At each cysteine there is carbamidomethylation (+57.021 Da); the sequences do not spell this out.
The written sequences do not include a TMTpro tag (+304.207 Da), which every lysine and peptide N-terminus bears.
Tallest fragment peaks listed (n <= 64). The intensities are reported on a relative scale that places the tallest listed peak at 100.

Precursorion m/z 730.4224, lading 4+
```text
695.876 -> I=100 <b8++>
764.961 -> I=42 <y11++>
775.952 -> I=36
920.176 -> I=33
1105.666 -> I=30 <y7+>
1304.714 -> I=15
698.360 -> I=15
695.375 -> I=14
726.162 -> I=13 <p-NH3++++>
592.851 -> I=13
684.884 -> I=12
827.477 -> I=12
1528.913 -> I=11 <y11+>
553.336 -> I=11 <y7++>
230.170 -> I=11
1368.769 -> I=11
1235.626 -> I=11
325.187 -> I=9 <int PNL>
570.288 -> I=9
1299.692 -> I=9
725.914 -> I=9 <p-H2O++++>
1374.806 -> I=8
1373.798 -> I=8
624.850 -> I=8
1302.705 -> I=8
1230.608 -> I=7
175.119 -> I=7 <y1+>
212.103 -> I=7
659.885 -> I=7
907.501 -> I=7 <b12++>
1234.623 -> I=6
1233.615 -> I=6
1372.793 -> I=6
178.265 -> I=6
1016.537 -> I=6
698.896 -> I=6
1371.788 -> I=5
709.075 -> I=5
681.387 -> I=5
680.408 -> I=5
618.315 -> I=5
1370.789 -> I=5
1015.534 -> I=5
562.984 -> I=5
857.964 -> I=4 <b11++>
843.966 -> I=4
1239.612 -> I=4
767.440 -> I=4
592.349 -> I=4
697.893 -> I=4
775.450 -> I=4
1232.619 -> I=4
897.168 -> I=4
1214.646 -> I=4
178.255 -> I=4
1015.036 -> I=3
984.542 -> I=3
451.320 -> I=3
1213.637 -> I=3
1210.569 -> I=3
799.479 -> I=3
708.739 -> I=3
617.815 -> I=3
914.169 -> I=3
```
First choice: AASGTKEDPNLVPSISNKR with a sodium ion in place of a proton (+21.982 Da) (unlocalised)
Assignment confidence: possible, 40%
Could also be: something unlisted [possible, 60%]

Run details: Sample from Mus musculus. Sample conditions: material: heart. Cleaved with trypsin. Note that the data were acquired on Orbitrap Fusion Lumos with HCD fragmentation.